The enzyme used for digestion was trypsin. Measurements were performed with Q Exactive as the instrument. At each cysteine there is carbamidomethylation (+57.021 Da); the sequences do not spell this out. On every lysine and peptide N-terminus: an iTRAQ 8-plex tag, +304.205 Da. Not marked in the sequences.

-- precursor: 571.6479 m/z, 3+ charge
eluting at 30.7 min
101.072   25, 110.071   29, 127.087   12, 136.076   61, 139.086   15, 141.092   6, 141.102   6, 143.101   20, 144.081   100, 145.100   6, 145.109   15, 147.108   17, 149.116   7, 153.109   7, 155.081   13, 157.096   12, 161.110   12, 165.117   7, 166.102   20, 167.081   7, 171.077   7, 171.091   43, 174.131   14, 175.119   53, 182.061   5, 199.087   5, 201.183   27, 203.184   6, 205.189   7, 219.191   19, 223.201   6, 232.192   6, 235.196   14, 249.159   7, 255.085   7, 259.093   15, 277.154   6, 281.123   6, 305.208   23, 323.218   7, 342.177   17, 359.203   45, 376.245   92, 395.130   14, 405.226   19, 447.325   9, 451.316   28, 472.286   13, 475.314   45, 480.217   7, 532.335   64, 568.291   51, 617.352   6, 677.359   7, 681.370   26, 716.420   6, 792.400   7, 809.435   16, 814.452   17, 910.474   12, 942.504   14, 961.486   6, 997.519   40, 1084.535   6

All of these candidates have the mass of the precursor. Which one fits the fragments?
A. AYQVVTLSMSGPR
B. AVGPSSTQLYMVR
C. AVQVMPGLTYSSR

AVGPSSTQLYMVR, choice B.

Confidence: almost certain
Fragment annotation: 376.245 (b1) | 532.335 (b3) | 136.076 (immonium Y) | 175.119 (y1) | 568.291 (y4) | 475.314 (b2) | 997.519 (y8) | 681.370 (y5) | 101.072 (immonium Q) | 305.208 (tag ion) | 405.226 (y3) | 809.435 (y6) | 155.081 (int. GP) | 127.087 (int. GP-CO) | 910.474 (y7) | 157.096 (int. VG) | 447.325 (a2) | 792.400 (y6-NH3) | 249.159 (int. LY-CO) | 1084.535 (y9) | 716.420 (b5) | 277.154 (int. LY)